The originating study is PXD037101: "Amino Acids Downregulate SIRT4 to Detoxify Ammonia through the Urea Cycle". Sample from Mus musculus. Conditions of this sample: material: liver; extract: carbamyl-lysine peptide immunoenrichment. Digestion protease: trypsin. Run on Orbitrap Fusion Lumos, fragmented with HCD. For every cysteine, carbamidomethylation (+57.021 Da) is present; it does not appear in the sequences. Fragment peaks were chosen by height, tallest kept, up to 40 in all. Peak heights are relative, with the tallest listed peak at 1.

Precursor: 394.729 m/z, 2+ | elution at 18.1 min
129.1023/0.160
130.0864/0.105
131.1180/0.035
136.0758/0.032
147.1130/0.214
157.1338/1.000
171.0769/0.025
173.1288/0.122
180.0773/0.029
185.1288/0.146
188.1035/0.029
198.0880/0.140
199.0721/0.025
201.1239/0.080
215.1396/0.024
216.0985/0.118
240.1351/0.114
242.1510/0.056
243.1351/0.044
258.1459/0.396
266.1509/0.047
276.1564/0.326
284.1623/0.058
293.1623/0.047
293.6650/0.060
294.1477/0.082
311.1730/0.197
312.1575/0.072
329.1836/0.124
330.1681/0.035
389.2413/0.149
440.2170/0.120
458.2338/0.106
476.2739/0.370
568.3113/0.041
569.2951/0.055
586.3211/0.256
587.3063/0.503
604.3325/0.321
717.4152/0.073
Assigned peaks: 129.1023 -> y1-H2O+, 130.0864 -> y1-NH3+, 147.1130 -> y1+, 157.1338 -> a2+, 173.1288 -> internal SI-CO, 185.1288 -> b2+, 188.1035 -> internal QS-CO, 198.0880 -> internal QS-H2O, 201.1239 -> internal SI, 215.1396 -> internal IE-CO, 216.0985 -> internal QS, 242.1510 -> internal LQ, 243.1351 -> internal IE, 258.1459 -> y2-H2O+, 276.1564 -> y2+, 293.6650 -> y5-H2O++, 311.1730 -> internal LQS-H2O, 312.1575 -> internal SIE-H2O, 329.1836 -> internal LQS, 330.1681 -> internal SIE, 389.2413 -> y3+, 476.2739 -> y4+, 586.3211 -> y5-H2O+, 587.3063 -> y5-NH3+, 604.3325 -> y5+, 717.4152 -> y6+
Putative IDs:
#1 ALQSIEK (secure)
Chemical formula: C34H61N9O12; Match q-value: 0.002; Protein match: Transmembrane protein 205 (Tmem205, Q91XE8); Residues: 116-122